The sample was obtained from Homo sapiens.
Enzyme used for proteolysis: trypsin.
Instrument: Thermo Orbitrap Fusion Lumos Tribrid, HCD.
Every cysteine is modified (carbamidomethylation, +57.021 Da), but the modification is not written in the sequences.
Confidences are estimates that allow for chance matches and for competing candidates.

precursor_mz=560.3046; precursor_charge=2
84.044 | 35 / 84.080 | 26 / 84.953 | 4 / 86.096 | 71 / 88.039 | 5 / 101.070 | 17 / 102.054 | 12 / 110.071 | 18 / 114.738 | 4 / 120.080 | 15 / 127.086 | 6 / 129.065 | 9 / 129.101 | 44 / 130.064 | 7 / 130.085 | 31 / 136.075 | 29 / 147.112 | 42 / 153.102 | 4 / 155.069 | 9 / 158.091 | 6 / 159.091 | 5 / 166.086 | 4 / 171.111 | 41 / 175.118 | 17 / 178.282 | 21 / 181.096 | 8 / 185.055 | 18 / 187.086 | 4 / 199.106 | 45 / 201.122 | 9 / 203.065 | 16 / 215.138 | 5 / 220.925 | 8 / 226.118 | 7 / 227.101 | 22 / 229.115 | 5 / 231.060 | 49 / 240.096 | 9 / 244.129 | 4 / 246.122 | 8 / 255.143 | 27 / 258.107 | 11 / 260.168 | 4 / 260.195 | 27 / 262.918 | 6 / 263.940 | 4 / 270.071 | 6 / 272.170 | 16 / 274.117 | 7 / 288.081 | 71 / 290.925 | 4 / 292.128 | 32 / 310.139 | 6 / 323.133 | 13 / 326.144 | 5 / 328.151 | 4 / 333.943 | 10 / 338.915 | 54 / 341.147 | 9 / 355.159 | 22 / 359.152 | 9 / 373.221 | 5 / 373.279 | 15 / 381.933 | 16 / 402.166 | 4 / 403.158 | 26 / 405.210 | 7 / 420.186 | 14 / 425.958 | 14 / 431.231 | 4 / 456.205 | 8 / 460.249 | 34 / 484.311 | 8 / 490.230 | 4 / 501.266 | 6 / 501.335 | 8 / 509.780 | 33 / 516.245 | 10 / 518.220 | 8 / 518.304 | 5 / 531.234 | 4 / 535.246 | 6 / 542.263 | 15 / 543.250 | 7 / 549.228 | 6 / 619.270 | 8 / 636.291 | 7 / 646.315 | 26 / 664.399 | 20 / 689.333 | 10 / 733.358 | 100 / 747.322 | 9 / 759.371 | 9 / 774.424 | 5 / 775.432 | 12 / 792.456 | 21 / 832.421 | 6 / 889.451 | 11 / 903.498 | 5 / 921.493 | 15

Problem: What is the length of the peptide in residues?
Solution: 9 residues long.

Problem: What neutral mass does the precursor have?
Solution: Multiplying (m/z − 1.00728) by 2 gives a neutral mass of 1118.595 Da.

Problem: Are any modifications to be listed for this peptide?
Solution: No modification to report.

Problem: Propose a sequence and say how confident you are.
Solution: TPEQYQILK
Estimated probability: 99%

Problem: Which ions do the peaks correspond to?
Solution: immonium E-H2O = 84.044, immonium K-NH3 = 84.080, immonium L/I = 86.096, immonium Q = 101.070, immonium E = 102.054, y1-H2O = 129.101, y1-NH3 = 130.085, immonium Y = 136.075, y1 = 147.112, a2 = 171.111, b2-H2O = 181.096, b2 = 199.106, y2 = 260.195, b3-H2O = 310.139, b3 = 328.151, internal PEQ = 355.159, y3 = 373.279, internal YQI = 405.210, internal QYQ = 420.186, b4 = 456.205, y4-NH3 = 484.311, y8-NH3++ = 501.266, y4 = 501.335, y8++ = 509.780, internal PEQY = 518.220, internal EQYQ = 549.228, b5 = 619.270, y5 = 664.399, b6 = 747.322, y6-NH3 = 775.432, y6 = 792.456, y7-H2O = 903.498, y7 = 921.493

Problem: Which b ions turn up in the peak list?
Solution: b2, b3, b4, b5 and b6.

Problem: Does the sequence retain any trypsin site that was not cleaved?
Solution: Zero.